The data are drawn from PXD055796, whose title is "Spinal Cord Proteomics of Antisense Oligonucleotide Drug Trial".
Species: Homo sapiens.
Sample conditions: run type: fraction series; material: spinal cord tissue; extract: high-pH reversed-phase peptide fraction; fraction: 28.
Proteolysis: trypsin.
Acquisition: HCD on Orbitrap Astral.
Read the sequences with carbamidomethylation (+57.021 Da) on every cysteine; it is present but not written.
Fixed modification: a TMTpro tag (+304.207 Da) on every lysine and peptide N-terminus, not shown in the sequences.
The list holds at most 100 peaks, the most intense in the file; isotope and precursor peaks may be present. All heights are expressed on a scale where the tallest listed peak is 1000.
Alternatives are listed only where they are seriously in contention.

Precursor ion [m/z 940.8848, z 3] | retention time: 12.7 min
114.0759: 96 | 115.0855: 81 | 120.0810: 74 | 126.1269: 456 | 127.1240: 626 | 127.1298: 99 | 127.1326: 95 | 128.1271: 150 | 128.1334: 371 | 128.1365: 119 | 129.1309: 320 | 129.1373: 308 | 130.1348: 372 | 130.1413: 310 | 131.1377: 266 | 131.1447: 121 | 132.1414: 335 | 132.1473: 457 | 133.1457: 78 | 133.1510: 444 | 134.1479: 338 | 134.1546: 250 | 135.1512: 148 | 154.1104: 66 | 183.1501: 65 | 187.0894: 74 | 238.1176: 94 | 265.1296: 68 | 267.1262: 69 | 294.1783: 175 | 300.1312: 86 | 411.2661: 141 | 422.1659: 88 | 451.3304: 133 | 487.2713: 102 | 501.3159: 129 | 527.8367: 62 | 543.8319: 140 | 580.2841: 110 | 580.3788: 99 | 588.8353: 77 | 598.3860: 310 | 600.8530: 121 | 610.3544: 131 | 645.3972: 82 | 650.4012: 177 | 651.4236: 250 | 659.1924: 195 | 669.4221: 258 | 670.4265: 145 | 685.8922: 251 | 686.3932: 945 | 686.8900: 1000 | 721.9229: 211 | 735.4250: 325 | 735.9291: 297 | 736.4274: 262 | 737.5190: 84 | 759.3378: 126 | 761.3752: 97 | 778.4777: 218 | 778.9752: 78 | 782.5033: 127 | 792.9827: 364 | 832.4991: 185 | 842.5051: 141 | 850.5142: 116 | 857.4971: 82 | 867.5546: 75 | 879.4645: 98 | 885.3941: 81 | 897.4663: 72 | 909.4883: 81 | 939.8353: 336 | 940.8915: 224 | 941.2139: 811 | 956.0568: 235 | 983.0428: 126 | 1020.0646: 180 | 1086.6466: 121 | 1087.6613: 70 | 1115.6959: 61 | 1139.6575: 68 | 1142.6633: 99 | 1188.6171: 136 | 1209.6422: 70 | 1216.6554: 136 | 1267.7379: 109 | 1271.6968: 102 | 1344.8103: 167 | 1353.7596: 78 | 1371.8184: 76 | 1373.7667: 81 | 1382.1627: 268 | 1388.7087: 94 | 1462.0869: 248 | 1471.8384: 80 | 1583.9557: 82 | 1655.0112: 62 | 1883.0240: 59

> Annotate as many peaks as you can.
598.3860: y2 +FK
669.4221: y3 +A
782.5033: y4 +I
737.5190: b1 +K
1086.6466: b4 +EYG
543.8319: b4++
686.3932: b7++ +GLD
1583.9557: b9 +VL
956.0568: b12++ +VNN
1020.0646: b14++ +AG
580.3788: y2-H2O
1353.7596: b7-H2O
983.0428: b13-NH3++
940.8915: precursor+++
300.1312: internal-NNA
120.0810: Imm-F
126.1269: reporter ion
127.1240: reporter ion
127.1298: reporter ion
127.1326: reporter ion
128.1271: reporter ion
128.1334: reporter ion
128.1365: reporter ion
129.1309: reporter ion
129.1373: reporter ion
130.1348: reporter ion
130.1413: reporter ion
131.1377: reporter ion
131.1447: reporter ion
132.1414: reporter ion
132.1473: reporter ion
133.1457: reporter ion
133.1510: reporter ion
134.1479: reporter ion
134.1546: reporter ion
135.1512: reporter ion
670.4265: y3 iso1
686.8900: b7++ iso1

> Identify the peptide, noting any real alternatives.
KEYGGLDVLVNNAGIAFK, near certain, 99%

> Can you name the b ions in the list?
b1, b4, b7, b9, b12 and b14.

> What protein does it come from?
Carbonyl reductase [NADPH] 1 (CBR1, P16152), residues 79 to 96.